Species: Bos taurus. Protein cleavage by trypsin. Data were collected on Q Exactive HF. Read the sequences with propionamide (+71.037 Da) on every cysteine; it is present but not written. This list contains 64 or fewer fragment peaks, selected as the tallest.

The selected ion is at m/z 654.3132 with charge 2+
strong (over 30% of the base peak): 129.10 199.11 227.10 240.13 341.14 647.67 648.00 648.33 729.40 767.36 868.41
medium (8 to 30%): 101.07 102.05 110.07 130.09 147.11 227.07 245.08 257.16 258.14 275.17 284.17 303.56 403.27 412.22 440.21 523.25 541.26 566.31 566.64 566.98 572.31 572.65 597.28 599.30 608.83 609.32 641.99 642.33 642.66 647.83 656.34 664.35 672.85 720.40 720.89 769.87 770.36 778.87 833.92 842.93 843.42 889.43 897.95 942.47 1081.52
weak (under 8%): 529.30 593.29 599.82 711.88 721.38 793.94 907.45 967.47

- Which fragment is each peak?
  {"y1": 147.11, "y2": 284.17, "y7": 868.41, "y8": 967.47, "y9": 1081.52, "b2": 227.10, "b3": 341.14, "b4": 440.21, "b5": 541.26, "b7": 767.36, "y1-H2O": 129.10, "y1-NH3": 130.09, "y10-NH3++": 597.28, "b5-H2O": 523.25, "a2": 199.11, "a4": 412.22, "imm Q": 101.07, "imm E": 102.05, "imm H": 110.07}

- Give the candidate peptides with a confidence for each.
  1. PENVTPEEQHK - 99%

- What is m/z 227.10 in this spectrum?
  Ion: b2. m/z: 227.10. Corresponds to the first 2 residues (PE), charge 1+.

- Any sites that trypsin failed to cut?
  There are none.

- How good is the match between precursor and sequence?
  The deviation from the calculated m/z of 654.3149 is -2.7 ppm.

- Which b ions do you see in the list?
  b2, b3, b4, b5 and b7.